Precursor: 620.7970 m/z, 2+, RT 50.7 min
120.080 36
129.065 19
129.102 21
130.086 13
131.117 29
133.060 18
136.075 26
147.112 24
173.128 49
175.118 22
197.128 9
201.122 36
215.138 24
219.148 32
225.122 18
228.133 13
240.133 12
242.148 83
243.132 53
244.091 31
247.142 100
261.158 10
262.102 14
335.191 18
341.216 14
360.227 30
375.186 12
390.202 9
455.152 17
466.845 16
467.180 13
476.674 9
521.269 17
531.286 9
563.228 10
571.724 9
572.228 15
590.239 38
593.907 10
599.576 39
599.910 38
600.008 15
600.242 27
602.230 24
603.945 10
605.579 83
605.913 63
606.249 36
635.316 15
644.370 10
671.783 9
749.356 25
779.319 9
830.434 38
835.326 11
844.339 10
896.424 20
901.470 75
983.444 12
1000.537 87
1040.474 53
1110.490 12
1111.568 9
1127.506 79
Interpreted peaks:
- 147.112: y1
- 335.191: y3
- 521.269: y4
- 635.316: y5
- 749.356: y6
- 896.424: y7
- 1040.474: y9
- 1127.506: y10
- 201.122: b2
- 129.102: y1-H2O
- 130.086: y1-NH3
- 1110.490: y10-NH3
- 240.133: b3-H2O
- 173.128: a2
- 120.080: immonium F
Rank 1: ISGSFNNWSTK, probability 99%
PTMs: none; Formula: C55H81N15O18; Calculated monoisotopic mass: 1239.5884 Da; Bond coverage: 8 of 10; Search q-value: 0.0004; Cleavage: one end was not made by the enzyme; Stretches of unproven order: G3-S4, S9-T10

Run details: Sample origin: Mus musculus. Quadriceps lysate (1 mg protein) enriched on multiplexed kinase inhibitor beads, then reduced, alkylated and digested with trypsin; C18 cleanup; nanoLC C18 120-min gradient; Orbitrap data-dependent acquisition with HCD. Enzyme used for proteolysis: trypsin. Setup: Q Exactive HF, HCD.